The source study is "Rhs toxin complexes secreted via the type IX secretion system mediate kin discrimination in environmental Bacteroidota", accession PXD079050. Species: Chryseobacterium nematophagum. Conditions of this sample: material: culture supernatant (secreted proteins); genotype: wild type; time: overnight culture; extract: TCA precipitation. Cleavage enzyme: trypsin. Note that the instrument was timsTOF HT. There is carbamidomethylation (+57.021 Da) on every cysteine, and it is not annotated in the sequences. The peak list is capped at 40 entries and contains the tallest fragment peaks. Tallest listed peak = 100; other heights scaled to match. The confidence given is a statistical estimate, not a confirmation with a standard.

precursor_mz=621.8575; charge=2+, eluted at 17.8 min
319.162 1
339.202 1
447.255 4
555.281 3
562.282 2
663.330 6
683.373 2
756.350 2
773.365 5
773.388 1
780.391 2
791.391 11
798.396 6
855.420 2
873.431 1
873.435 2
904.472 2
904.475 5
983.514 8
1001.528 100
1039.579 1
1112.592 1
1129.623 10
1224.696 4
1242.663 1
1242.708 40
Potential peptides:
#1 LKPLQTDKDGK	99%
PTMs: none
Theoretical neutral mass: 1241.6980 Da
Precursor error: +2.0 ppm
Cleavages seen: 9 of 10
Source protein: Chaperone protein HtpG (htpG, A0A3M7TIL3)
Taxon: Chryseobacterium nematophagum
Observed mass: 1241.700 Da
Peak assignments:
| m/z | ion |
|---|---|
| 319.16 | y3 |
| 339.20 | int(PLQ) |
| 447.26 | y4 |
| 555.28 | int(PLQTD) |
| 562.28 | y5 |
| 663.33 | y6 |
| 683.37 | int(PLQTDK) |
| 791.39 | y7 |
| 904.47 | y8 |
| 983.51 | y9-18 |
| 1001.53 | y9 |
| 1039.58 | b9 |
| 1112.59 | y10-17 |
| 1129.62 | y10 |
| 1242.71 | precursor |